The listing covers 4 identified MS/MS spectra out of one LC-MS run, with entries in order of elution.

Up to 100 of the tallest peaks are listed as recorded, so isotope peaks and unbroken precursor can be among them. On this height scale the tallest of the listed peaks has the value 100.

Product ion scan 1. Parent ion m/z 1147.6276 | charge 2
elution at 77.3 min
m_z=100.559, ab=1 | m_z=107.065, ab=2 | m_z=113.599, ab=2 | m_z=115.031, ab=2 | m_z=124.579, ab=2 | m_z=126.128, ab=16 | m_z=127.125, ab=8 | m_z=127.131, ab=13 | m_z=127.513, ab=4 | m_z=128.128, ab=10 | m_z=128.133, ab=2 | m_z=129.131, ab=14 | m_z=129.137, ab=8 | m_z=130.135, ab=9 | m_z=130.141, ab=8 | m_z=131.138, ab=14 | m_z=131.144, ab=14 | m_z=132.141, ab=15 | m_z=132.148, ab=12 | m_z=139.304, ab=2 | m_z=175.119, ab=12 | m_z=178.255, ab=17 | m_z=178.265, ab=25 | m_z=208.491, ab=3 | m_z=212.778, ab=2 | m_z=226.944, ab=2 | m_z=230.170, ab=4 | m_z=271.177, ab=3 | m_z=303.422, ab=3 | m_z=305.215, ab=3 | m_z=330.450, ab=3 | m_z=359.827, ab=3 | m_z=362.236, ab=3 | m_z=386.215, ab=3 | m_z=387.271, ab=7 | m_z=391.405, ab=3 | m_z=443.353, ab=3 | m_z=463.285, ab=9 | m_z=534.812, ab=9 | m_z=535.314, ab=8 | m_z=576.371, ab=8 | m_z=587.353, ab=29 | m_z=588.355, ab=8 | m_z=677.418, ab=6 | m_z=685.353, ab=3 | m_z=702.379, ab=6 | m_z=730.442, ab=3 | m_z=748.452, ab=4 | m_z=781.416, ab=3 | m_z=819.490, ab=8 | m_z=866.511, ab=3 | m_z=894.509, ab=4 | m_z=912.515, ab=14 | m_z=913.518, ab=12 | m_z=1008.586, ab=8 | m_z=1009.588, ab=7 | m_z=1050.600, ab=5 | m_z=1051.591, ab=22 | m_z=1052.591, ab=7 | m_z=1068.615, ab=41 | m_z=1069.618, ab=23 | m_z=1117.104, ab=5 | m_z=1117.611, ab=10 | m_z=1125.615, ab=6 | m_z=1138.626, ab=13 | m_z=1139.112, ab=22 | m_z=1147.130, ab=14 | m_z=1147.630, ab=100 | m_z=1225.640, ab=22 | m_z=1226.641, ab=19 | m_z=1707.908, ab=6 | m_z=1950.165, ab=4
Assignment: [+304.2071]-GTITAASGFDPLRDAEVLR selected as M+1
ID confidence: 0.99
Mods: a TMTpro tag on the N-terminus | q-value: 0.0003 | Source protein: Annexin A11 (Anxa11, P97384)
Explained peaks:
- y1, 175.119
- y3, 387.271
- y5, 587.353
- y6, 702.379
- y9, 1068.615
- y9++, 534.812
- b1, 362.236
- b2, 463.285
- b3, 576.371
- b4, 677.418
- b5, 748.452
- b6, 819.490
- b10, 1225.640
- y2-NH3, 271.177
- y6-NH3, 685.353
- y9-H2O, 1050.600
- y9-NH3, 1051.591
- b5-H2O, 730.442
- prec-NH3++, 1138.626
- prec++, 1147.130
- tag ion, 305.215
- tag reporter, 126.128
- tag reporter, 127.125
- tag reporter, 127.131
- tag reporter, 128.128
- tag reporter, 128.133
- tag reporter, 129.131
- tag reporter, 129.137
- tag reporter, 130.135
- tag reporter, 130.141
- tag reporter, 131.138
- tag reporter, 131.144
- tag reporter, 132.141
- tag reporter, 132.148
- y9++ 13C, 535.314
- y5 13C, 588.355
- y9-NH3 13C, 1052.591
- y9 13C, 1069.618
- prec++ 13C, 1147.630
- b10 13C, 1226.641

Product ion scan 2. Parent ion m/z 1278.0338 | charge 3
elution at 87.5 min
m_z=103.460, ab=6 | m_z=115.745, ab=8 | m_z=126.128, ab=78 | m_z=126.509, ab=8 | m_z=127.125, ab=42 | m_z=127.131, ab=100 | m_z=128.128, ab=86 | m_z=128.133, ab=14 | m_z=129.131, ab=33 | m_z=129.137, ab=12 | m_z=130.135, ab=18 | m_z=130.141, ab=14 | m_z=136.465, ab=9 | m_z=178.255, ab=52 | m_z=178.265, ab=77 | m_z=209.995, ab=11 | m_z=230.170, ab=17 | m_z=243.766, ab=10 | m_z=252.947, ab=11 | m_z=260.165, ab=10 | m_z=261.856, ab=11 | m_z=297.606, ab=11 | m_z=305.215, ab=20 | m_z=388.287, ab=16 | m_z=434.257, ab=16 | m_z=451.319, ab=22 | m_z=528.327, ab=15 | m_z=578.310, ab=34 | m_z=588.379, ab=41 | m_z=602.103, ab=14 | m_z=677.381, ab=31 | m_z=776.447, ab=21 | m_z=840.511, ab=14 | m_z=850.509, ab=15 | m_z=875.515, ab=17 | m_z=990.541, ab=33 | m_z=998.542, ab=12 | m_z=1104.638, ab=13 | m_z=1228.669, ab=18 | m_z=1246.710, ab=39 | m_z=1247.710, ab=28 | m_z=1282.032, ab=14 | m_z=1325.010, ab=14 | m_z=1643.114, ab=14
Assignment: [+304.2071]-EGSVVVDLAAEAGGNFETTK[+304.2071]PGELYVHK[+304.2071] selected as M+2
ID confidence: 0.90
Mods: a TMTpro tag on the N-terminus, a TMTpro tag on K20 and a TMTpro tag on K28 | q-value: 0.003 | Source protein: NAD(P) transhydrogenase, mitochondrial (Nnt, Q61941)
Explained peaks:
- y1, 451.319
- y2, 588.379
- y4, 850.509
- y8, 1246.710
- y17++, 1228.669
- b1, 434.257
- b3, 578.310
- b4, 677.381
- b5, 776.447
- b6, 875.515
- b7, 990.541
- tag ion, 305.215
- tag reporter, 126.128
- tag reporter, 127.125
- tag reporter, 127.131
- tag reporter, 128.128
- tag reporter, 128.133
- tag reporter, 129.131
- tag reporter, 129.137
- tag reporter, 130.135
- tag reporter, 130.141
- y8 13C, 1247.710

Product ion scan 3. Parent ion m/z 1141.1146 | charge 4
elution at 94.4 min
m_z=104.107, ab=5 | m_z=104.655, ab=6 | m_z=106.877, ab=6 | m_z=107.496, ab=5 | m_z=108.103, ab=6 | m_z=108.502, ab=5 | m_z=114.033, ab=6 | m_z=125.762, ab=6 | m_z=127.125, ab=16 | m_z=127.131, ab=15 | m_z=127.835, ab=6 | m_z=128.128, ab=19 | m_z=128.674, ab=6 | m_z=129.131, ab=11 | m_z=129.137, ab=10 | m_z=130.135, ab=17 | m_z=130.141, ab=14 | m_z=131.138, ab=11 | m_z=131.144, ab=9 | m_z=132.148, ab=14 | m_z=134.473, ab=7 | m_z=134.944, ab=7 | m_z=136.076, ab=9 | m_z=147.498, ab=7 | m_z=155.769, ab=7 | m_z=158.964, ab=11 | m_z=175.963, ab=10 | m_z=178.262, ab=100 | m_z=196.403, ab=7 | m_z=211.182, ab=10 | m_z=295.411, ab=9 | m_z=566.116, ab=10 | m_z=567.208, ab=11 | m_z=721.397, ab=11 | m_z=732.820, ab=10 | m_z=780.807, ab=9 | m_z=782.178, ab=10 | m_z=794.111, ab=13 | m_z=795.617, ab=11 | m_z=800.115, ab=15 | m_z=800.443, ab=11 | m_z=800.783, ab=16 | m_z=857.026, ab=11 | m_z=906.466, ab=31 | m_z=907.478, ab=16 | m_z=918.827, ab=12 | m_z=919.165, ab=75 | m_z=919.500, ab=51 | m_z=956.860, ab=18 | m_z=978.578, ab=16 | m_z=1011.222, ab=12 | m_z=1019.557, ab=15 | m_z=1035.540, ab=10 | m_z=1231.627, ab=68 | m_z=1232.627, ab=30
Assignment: [+304.2071]-SVK[+304.2071]VEK[+304.2071]EENPEESIEDIYANIPDLPSSYIPSR selected as M+1
ID confidence: 0.85
Mods: a TMTpro tag on the N-terminus, a TMTpro tag on K3 and a TMTpro tag on K6 | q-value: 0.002 | Source protein: Palmdelphin (Palmd, Q9JHU2)
Explained peaks:
- y8, 906.466
- y9, 1019.557
- y11, 1231.627
- b7++, 857.026
- b9++, 978.578
- b13+++, 800.115
- b16+++, 919.165
- b17+++, 956.860
- b18+++, 1011.222
- imm(Y), 136.076
- tag reporter, 127.125
- tag reporter, 127.131
- tag reporter, 128.128
- tag reporter, 129.131
- tag reporter, 129.137
- tag reporter, 130.135
- tag reporter, 130.141
- tag reporter, 131.138
- tag reporter, 131.144
- tag reporter, 132.148
- b13+++ 13C, 800.443
- b13+++ 13C2, 800.783
- b16+++ 13C, 919.500
- y11 13C, 1232.627

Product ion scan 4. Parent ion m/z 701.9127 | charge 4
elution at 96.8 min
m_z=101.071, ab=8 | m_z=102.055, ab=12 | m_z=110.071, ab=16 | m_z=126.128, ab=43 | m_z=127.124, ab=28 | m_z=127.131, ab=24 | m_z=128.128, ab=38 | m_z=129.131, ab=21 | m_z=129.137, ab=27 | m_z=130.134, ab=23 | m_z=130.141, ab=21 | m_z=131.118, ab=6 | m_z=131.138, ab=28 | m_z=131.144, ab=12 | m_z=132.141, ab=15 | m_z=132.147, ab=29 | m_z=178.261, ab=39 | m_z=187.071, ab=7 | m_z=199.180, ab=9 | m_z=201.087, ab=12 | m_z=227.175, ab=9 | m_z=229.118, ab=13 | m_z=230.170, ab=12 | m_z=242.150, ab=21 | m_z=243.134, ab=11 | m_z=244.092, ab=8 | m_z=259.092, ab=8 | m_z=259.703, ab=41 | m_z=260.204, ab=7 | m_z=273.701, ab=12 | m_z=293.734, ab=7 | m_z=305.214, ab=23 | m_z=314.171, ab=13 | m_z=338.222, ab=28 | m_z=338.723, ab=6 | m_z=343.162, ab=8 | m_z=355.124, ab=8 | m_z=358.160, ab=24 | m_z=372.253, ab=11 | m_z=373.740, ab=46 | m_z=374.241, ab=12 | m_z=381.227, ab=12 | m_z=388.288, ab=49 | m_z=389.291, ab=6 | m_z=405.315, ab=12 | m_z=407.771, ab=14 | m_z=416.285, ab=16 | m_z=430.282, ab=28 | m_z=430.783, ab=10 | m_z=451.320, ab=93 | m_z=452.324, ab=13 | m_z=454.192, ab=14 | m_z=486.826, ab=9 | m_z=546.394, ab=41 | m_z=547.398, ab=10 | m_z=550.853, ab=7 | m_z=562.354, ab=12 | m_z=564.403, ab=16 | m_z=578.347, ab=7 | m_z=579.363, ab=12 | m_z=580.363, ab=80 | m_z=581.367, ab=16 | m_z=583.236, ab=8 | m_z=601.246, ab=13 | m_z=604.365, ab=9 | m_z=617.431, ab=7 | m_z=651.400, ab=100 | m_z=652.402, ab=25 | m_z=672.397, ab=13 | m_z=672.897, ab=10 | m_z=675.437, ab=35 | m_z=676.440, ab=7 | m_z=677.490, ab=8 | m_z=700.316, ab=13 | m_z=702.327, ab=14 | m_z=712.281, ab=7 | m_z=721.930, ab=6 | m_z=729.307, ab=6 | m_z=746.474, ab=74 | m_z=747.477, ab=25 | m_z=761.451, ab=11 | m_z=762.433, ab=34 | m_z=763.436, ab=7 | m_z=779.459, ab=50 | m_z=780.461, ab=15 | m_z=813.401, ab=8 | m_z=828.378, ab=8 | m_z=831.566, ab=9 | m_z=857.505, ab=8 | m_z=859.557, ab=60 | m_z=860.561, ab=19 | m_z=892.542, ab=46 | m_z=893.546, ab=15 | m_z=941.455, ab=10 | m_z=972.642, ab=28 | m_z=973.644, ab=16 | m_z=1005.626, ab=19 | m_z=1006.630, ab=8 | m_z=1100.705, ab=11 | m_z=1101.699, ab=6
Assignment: K[+304.2071]LEALLQGGEVEEVILQAEK[+304.2071]
ID confidence: 0.90
Also possible: [+304.2071]-KLEALLQGGEVEEVILQAEK[+304.2071] - 0.10
Mods: a TMTpro tag on K1 and a TMTpro tag on K20 | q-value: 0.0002 | Source protein: NADH dehydrogenase [ubiquinone] 1 alpha subcomplex subunit 5 (Ndufa5, Q9CPP6)
Explained peaks, taking the likeliest candidate:
- y1, 451.320
- y2, 580.363
- y3, 651.400
- y4, 779.459
- y5, 892.542
- y6, 1005.626
- b2, 546.394
- b2++, 273.701
- b3, 675.437
- b3++, 338.222
- b4, 746.474
- b4++, 373.740
- b5, 859.557
- b5++, 430.282
- b6, 972.642
- b6++, 486.826
- b7, 1100.705
- b7++, 550.853
- b8++, 579.363
- b10++, 672.397
- b11++, 721.930
- y2-H2O, 562.354
- y4-H2O, 761.451
- y4-NH3, 762.433
- y4-H2O++, 381.227
- a1, 405.315
- a5, 831.566
- internal-GE, 187.071
- internal-LL-CO, 199.180
- internal-EA, 201.087
- internal-LL, 227.175
- internal-EV, 229.118
- internal-LQ, 242.150
- internal-LE, 243.134
- internal-GGE, 244.092
- internal-EE, 259.092
- internal-LEA, 314.171
- internal-GGEV, 343.162
- internal-EVE, 358.160
- imm(Q), 101.071
- imm(E), 102.055
- tag ion, 305.214
- tag reporter, 126.128
- tag reporter, 127.124
- tag reporter, 127.131
- tag reporter, 128.128
- tag reporter, 129.131
- tag reporter, 129.137
- tag reporter, 130.134
- tag reporter, 130.141
- tag reporter, 131.138
- tag reporter, 131.144
- tag reporter, 132.141
- tag reporter, 132.147
- b3++ 13C, 338.723
- b4++ 13C, 374.241
- b5++ 13C, 430.783
- y1 13C, 452.324
- b2 13C, 547.398
- y2 13C, 581.367
- y3 13C, 652.402
- b10++ 13C, 672.897
- b3 13C, 676.440
- b4 13C, 747.477
- y4-NH3 13C, 763.436
- y4 13C, 780.461
- b5 13C, 860.561
- y5 13C, 893.546
- b6 13C, 973.644
- y6 13C, 1006.630
- b7 13C, 1101.699

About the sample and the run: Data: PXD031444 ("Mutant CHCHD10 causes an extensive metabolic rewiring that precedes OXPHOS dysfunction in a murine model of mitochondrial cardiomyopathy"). Source organism: Mus musculus. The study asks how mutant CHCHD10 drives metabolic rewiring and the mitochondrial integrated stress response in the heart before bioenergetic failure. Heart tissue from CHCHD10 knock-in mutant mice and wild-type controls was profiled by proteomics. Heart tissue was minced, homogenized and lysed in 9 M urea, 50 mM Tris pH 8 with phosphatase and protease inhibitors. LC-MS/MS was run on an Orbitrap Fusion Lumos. The sample: material: heart. Digested with trypsin. Spectra were acquired by HCD fragmentation; the instrument was Orbitrap Fusion Lumos.